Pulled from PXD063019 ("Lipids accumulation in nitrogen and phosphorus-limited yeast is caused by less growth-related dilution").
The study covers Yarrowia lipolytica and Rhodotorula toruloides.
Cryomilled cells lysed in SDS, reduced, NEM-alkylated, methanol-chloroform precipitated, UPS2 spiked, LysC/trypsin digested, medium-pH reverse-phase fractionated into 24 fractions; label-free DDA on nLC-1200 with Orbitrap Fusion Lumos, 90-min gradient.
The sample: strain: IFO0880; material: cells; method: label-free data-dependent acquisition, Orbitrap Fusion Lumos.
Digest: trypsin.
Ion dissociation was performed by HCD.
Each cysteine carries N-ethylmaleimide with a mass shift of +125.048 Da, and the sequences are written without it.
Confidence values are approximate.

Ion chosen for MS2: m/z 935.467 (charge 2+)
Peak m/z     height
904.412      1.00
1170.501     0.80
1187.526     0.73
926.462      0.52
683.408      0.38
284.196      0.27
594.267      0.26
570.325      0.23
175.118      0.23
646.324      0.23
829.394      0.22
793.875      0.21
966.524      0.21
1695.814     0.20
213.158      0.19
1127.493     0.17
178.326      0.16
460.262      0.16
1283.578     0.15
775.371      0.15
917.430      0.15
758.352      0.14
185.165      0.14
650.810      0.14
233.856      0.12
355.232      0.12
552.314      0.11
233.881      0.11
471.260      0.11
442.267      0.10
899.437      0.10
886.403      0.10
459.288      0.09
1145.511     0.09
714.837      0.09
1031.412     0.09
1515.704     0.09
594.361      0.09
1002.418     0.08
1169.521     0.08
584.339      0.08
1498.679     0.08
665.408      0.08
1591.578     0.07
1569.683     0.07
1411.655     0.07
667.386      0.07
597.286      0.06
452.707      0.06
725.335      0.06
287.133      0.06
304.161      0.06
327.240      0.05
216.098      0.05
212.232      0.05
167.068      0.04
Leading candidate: LVAASQLPADEEGERER
Conf.: 99%
Modifications: none
Chemical formula: C77H128N24O30
Intensity explained: 80%
Backbone bonds with an ion: 12 of 16
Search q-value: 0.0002
Explained peaks: y_1 (175.12), a_2 (185.17), b_2 (213.16), int(SQ) (216.10), b_3 (284.20), y_2-17 (287.13), y_2 (304.16), a_4 (327.24), b_4 (355.23), b_5 (442.27), y_3 (460.26), b_6-18 (552.31), b_6 (570.33), y_10(2+) (594.27), y_5 (646.32), y_11(2+) (650.81), b_7 (683.41), y_12(2+) (714.84), y_13(2+) (758.35), y_6 (775.37), y_14(2+) (793.88), y_15(2+) (829.39), y_7-18 (886.40), y_7 (904.41), precursor-18(2+) (926.46), b_10 (966.52), y_8-17 (1002.42), y_10-18 (1169.52), y_10-17 (1170.50), y_10 (1187.53), y_11-17 (1283.58), y_12-17 (1411.66), y_13-17 (1498.68), y_13 (1515.70), b_16 (1695.81)